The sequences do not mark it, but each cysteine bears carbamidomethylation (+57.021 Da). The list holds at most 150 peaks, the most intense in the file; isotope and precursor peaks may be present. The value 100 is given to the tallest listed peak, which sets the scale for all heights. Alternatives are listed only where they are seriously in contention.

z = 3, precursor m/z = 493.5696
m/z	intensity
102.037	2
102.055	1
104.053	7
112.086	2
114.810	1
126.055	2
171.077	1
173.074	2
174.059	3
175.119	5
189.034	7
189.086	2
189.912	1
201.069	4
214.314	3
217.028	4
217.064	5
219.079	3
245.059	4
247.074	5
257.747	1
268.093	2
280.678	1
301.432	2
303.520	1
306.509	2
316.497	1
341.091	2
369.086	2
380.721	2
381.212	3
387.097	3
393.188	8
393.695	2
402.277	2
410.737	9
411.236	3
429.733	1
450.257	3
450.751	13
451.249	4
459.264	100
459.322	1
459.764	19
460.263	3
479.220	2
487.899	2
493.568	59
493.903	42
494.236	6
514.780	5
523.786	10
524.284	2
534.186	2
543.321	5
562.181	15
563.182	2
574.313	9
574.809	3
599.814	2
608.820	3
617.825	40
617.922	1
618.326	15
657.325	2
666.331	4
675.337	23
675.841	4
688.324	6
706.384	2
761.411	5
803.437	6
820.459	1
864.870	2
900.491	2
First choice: M(ox)ADTGSPGMQRRR
How sure: strong
Runners-up: -
Chemical formula: C56H99N23O20S2; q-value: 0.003; Observed mass: 1477.687 Da
Assignments: y1 175.119, y6 803.437, y7 900.491, y7²⁺ 450.751, y12²⁺ 666.331, b2 219.079, y12-H2O²⁺ 657.325, b2-H2O 201.069, prec³⁺ 493.568, imm. M 104.053, imm. R-NH3 112.086, y7²⁺+i 451.249, prec³⁺+i 493.903, prec³⁺+2i 494.236

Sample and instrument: The sample was obtained from Sus scrofa domesticus. Peptides were generated by digestion with trypsin. Fragmentation by HCD; spectra measured on Q Exactive HF.